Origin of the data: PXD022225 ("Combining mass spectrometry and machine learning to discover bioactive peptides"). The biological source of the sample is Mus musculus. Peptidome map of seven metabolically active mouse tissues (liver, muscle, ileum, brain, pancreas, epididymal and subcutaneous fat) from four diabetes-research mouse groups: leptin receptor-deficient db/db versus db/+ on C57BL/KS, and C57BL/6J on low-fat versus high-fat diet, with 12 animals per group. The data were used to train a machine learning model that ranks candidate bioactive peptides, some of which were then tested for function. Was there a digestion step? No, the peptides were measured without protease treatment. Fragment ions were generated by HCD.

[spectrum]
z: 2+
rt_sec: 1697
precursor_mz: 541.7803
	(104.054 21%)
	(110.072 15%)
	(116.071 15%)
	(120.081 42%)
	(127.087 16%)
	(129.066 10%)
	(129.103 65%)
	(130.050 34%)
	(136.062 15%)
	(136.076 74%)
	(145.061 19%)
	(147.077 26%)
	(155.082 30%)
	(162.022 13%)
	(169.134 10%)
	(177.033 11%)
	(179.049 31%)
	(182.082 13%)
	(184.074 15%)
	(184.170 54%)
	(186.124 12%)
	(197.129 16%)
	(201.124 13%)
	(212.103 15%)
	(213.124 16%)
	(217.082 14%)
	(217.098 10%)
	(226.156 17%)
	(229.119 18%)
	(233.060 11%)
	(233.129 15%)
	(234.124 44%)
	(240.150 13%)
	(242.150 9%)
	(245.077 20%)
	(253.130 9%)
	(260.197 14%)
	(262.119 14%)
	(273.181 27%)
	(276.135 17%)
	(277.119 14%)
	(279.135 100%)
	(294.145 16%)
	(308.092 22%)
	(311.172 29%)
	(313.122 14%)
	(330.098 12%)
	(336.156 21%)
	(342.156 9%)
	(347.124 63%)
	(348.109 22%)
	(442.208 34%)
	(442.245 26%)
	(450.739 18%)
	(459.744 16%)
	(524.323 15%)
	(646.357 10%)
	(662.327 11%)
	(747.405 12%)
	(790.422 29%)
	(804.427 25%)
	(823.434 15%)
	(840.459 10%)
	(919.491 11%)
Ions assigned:
ion	m/z
y1	182.08
y2	279.14
y3	336.16
y9	919.49
b6	646.36
b7	747.41
b8	804.43
a2	233.13
imm. Y	136.08
Putative peptide: YPKTGVTGPY - 0.99
Molecular formula: C51H75N11O15
Precursor mass error: +1.5 ppm
Bonds covered: 5 of 9
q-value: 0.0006
Protein: ATP synthase peripheral stalk subunit b, mitochondrial (Atp5pb, Q9CQQ7)
Observed mass: 1081.546 Da
Stretches of unproven order: P2-V6